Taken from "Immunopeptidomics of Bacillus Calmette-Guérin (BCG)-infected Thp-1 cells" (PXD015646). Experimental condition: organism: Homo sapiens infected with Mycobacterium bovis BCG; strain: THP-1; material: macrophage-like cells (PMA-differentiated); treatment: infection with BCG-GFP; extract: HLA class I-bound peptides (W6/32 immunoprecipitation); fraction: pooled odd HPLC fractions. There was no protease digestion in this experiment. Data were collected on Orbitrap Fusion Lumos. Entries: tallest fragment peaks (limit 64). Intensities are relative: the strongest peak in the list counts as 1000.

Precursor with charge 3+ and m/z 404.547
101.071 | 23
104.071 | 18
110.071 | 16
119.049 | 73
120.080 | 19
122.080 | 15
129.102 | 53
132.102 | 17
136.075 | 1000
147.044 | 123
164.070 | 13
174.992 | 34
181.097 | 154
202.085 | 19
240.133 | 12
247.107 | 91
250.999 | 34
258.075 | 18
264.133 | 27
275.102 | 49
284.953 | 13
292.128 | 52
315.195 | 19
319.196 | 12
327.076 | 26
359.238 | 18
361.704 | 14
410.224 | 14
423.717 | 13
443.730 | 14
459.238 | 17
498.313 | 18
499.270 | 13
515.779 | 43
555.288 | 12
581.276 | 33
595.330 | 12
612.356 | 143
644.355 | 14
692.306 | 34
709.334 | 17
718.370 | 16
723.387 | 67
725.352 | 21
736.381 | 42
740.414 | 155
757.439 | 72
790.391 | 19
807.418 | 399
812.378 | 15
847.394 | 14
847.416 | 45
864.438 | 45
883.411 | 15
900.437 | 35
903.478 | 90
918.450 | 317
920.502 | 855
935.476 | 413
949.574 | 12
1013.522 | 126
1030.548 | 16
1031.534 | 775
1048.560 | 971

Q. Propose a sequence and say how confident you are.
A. YQYQNRRAL
Posterior probability: 0.99
Other possibilities: none

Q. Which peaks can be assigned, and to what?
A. 101.071 = imm. Q; 132.102 = y1; 136.075 = imm. Y; 264.133 = a2; 275.102 = b2-17; 292.128 = b2; 315.195 = y5^2; 359.238 = y3; 498.313 = y4-17; 612.356 = y5-17; 740.414 = y6-17; 757.439 = y6; 903.478 = y7-17; 920.502 = y7; 1031.534 = y8-17; 1048.560 = y8

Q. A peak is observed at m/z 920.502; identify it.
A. Identity of m/z 920.502: y7 - the last 7 residues (YQNRRAL), charge 1+.